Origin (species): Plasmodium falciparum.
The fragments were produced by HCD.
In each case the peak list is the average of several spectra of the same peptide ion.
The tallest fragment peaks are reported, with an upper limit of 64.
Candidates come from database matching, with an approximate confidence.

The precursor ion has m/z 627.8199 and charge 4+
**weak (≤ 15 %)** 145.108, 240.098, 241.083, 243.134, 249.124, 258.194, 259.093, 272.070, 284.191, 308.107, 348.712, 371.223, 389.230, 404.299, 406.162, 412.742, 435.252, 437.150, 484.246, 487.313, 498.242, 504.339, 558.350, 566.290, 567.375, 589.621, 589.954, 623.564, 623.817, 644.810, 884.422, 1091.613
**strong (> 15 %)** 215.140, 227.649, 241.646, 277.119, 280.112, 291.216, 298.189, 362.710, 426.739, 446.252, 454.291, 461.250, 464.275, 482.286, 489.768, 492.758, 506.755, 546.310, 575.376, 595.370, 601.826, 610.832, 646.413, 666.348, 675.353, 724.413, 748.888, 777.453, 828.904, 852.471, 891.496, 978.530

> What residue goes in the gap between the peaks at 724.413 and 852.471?
Subtraction gives 128.058, which matches the residue mass of glutamine (Q) (128.059).

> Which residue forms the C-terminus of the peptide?
Lysine (K)

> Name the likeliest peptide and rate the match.
* (itraq4)-ISHLEQC(cam)FEELSNMAAGRK(itraq4) - very strong

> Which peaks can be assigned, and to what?
145.108: tag ion
215.140: internal LE-28
241.083: internal EE-18
241.646: b3^2+
243.134: internal LE
249.124: internal FE-28
258.194: b1
259.093: internal EE
277.119: internal FE
280.112: internal C(cam)F-28
291.216: y1
298.189: b4^2+
308.107: internal C(cam)F
362.710: b5^2+
389.230: y6^2+
406.162: internal FEE
426.739: b6^2+
437.150: internal C(cam)FE
446.252: y7^2+
454.291: a3
464.275: b3-18
482.286: b3
487.313: y3-17
489.768: y8^2+
498.242: b7-17^2+
504.339: y3
506.755: b7^2+
546.310: y9^2+
558.350: y4-17
567.375: a4
575.376: y4
595.370: b4
601.826: y10-18^2+
610.832: y10^2+
623.564: prec-17^4+
623.817: prec-17^4+ M+1
644.810: b9^2+
646.413: y5
666.348: y11-18^2+
675.353: y11^2+
724.413: b5
748.888: y12^2+
777.453: y6
828.904: y13^2+
852.471: b6
884.422: y14-17^2+
891.496: y7
978.530: y8
1091.613: y9

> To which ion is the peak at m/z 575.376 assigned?
The ion y4 gives the peak at m/z 575.376; it corresponds to the last 4 residues (AGRK), charge 1+.

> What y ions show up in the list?
y1, y3, y4, y5, y6, y7, y8, y9, y10, y11, y12 and y13.